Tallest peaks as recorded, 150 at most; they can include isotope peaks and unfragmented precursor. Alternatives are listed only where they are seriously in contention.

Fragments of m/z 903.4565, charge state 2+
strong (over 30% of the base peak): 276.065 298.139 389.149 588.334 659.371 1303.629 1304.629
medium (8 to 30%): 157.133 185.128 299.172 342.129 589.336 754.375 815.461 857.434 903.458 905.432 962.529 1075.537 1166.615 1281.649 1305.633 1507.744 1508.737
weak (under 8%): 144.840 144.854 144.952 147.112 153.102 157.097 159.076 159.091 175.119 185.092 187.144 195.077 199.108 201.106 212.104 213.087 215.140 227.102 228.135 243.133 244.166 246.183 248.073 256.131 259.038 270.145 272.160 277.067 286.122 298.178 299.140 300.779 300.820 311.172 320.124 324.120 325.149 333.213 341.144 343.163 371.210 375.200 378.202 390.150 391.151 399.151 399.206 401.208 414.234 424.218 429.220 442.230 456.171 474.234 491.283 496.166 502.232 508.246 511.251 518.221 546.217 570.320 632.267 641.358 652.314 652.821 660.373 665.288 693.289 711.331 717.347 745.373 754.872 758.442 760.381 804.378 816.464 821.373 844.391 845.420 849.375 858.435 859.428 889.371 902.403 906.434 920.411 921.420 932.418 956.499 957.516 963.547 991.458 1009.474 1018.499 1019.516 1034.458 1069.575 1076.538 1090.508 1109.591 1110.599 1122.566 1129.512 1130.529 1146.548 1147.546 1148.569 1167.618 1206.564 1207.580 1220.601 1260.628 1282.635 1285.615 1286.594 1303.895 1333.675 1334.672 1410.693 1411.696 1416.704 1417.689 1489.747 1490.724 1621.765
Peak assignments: 147.112 is y1 | 246.183 is y2 | 333.213 is y3 | 491.283 is y5 | 588.334 is y6 | 659.371 is y7 | 758.442 is y8 | 815.461 is y9 | 962.529 is y10 | 1109.591 is y11 | 1166.615 is y12 | 1281.649 is y13 | 1410.693 is y14 | 1507.744 is y15 | 754.375 is y15++ | 185.128 is b2 | 299.172 is b3 | 844.391 is b8 | 991.458 is b9 | 1147.546 is b11 | 570.320 is y6-H2O | 641.358 is y7-H2O | 1489.747 is y15-H2O | 1490.724 is y15-NH3 | 745.373 is y15-H2O++ | 859.428 is y17-NH3++ | 508.246 is b5-NH3 | 157.133 is a2 | 903.458 is parent++ | 228.135 is internal-GVA | 256.131 is internal-PGT | 320.124 is internal-N[Deamidated]GF | 324.120 is internal-PEN[Deamidated]-H2O | 341.144 is internal-NPE | 342.129 is internal-PEN[Deamidated] | 343.163 is internal-PGTS | 375.200 is internal-FGVA | 399.151 is internal-PEN[Deamidated]G | 442.230 is internal-PGTSV | 456.171 is internal-NPEN[Deamidated] | 546.217 is internal-PEN[Deamidated]GF | 693.289 is internal-PEN[Deamidated]GFF | 589.336 is y6 isotope | 660.373 is y7 isotope | 754.872 is y15++ isotope | 816.464 is y9 isotope | 1110.599 is y11 isotope | 1167.618 is y12 isotope | 1411.696 is y14 isotope | 1508.737 is y15 isotope
Peptide: AINPEN[Deamidated]GFFGVAPGTSVK
Confidence in the match: very strong, 99%
Mods: deamidation on N6 | Molecular formula: C82H124N20O26 | Precursor mass error: -0.6 ppm | From protein: Phosphoenolpyruvate carboxykinase, cytosolic [GTP] (Pck1, P07379) | Location: 325-342 | Observed mass: 1804.898 Da

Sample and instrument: The sample derives from Rattus norvegicus. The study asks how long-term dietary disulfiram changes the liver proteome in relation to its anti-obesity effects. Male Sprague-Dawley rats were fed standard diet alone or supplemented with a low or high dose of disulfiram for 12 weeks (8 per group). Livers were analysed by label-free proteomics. Recorded for this sample: strain: Sprague-Dawley; material: liver; treatment: none (standard diet alone); dose: 0 mg/kg body weight; medium: standard diet; time: 12 weeks. Protein digestion was performed with trypsin. Instrument: Q Exactive; fragmentation: HCD.